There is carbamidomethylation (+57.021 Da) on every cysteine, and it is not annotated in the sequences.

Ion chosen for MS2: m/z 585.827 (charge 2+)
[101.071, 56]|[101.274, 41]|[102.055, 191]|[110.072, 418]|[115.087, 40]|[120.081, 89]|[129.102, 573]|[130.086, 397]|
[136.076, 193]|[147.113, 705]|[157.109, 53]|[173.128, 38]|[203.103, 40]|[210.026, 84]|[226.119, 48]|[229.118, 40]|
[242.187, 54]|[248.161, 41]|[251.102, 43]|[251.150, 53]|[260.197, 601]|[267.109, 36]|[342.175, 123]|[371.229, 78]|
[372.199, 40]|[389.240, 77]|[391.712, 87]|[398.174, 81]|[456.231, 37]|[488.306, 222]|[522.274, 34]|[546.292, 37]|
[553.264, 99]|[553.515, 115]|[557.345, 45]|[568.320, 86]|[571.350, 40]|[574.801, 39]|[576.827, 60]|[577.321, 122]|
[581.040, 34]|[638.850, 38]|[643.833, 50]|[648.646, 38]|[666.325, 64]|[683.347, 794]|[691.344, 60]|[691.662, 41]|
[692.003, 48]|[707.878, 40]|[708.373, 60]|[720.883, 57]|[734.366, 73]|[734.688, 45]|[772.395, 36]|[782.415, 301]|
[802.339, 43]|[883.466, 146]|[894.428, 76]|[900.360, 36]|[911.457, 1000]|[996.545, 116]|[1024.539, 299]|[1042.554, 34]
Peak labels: {"147.113": "y1 +K", "260.197": "y2 +L", "389.240": "y3 +E", "488.306": "y4 +V", "372.199": "b3 +RQS", "568.320": "b5 +PV", "683.347": "b6 +D", "342.175": "b6^2+", "782.415": "b7 +V", "391.712": "b7^2+", "911.457": "b8 +E", "456.231": "b8^2+", "1024.539": "b9 +L", "129.102": "y1-18", "130.086": "y1-17", "242.187": "y2-18", "371.229": "y3-18", "666.325": "b6-17", "894.428": "b8-17", "883.466": "a8", "996.545": "a9", "576.827": "p-18^2+", "229.118": "int(VE)", "101.071": "immonium Q", "102.055": "immonium E"}
Proposed sequence: RQSPVDVELK (confident, 99%)
Mods: none
Intensity explained: 71%
Bonds covered: 6 of 9
Source protein: Carbonic anhydrase-related protein 11 (CA11, O75493)
Protein positions: 67-76
Observed mass: 1169.639 Da

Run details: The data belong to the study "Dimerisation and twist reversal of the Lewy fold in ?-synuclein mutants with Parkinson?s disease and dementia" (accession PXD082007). The sample was taken from Homo sapiens. Sample details: material: brain; extract: sarkosyl-insoluble fraction; clinical group: Parkinson's disease; method: label-free LC-MS/MS, Q Exactive Plus. Protease used: trypsin. The fragmentation method was HCD.